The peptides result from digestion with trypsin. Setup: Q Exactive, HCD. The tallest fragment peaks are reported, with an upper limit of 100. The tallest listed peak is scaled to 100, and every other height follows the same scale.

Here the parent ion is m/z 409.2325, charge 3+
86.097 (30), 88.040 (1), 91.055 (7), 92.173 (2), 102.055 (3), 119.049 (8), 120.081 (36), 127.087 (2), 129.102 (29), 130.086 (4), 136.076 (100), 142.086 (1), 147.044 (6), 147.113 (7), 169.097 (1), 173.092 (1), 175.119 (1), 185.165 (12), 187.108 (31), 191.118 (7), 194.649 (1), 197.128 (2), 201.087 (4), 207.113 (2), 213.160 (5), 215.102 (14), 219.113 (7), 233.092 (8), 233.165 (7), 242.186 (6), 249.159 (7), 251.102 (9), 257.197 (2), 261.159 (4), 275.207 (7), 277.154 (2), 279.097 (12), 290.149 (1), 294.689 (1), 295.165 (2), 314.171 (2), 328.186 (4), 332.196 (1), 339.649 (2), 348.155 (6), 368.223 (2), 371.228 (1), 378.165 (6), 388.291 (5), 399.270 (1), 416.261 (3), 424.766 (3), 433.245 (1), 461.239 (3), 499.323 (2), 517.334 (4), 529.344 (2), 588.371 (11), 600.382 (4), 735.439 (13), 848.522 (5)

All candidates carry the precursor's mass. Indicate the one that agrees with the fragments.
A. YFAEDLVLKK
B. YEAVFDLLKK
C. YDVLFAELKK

Answer: C (YDVLFAELKK).

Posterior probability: 99%
Ions assigned: 86.097: imm(L/I), 88.040: imm(D), 102.055: imm(E), 120.081: imm(F), 129.102: y1-H2O+, 130.086: y1-NH3+, 136.076: imm(Y), 147.113: y1+, 173.092: int. AE-CO, 185.165: int. VL-CO, 187.108: int. DV-CO, 194.649: y3++, 201.087: int. AE, 213.160: int. VL, 215.102: int. DV, 233.165: int. LF-CO, 242.186: int. LK, 251.102: a2+, 257.197: y2-H2O+, 261.159: int. LF, 275.207: y2+, 279.097: b2+, 294.689: y5++, 314.171: int. AEL, 328.186: int. DVL, 332.196: int. LFA, 348.155: int. FAE, 368.223: y6++, 371.228: int. ELK, 378.165: b3+, 388.291: y3+, 424.766: y7++, 461.239: int. LFAE, 499.323: y4-H2O+, 517.334: y4+, 588.371: y5+, 735.439: y6+, 848.522: y7+
Probable second peptide in the scan: AFALAGLR [z=2] - 175.119: y1+, 219.113: b2+, 290.149: b3+, 416.261: y4+, 529.344: y5+, 600.382: y6+